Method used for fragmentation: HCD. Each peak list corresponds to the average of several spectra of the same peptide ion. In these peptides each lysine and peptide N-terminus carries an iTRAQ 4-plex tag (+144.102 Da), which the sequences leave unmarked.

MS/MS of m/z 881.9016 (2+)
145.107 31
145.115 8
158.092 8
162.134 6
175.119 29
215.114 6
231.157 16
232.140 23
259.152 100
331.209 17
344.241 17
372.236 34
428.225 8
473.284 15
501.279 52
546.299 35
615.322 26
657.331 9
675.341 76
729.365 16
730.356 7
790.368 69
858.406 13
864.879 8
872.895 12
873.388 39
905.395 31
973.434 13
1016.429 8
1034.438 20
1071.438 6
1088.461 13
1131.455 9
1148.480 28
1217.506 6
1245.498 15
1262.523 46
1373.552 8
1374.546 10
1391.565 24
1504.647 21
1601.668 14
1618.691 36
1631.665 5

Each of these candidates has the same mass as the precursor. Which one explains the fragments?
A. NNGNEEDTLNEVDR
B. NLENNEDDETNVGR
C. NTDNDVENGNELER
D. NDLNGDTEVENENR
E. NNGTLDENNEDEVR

Candidate B: NLENNEDDETNVGR. Per candidate, the matched b and y ions number 5 for A, 21 for B, 5 for C, 3 for D and 4 for E.

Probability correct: 99%
What each peak is:
m/z 145.107: cleaved tag
m/z 158.092: y1-NH3
m/z 175.119: y1
m/z 215.114: y2-NH3
m/z 231.157: a1
m/z 232.140: y2
m/z 259.152: b1
m/z 331.209: y3
m/z 344.241: a2
m/z 372.236: b2
m/z 428.225: y4-NH3
m/z 473.284: a3
m/z 501.279: b3
m/z 546.299: y5
m/z 615.322: b4
m/z 657.331: y6-H2O
m/z 675.341: y6
m/z 729.365: b5
m/z 730.356: b5 iso1
m/z 790.368: y7
m/z 858.406: b6
m/z 872.895: prec-H2O++
m/z 873.388: prec-NH3++
m/z 905.395: y8
m/z 973.434: b7
m/z 1016.429: y9-H2O
m/z 1034.438: y9
m/z 1071.438: b8-NH3
m/z 1088.461: b8
m/z 1131.455: y10-NH3
m/z 1148.480: y10
m/z 1217.506: b9
m/z 1245.498: y11-NH3
m/z 1262.523: y11
m/z 1373.552: y12-H2O
m/z 1374.546: y12-NH3
m/z 1391.565: y12
m/z 1504.647: y13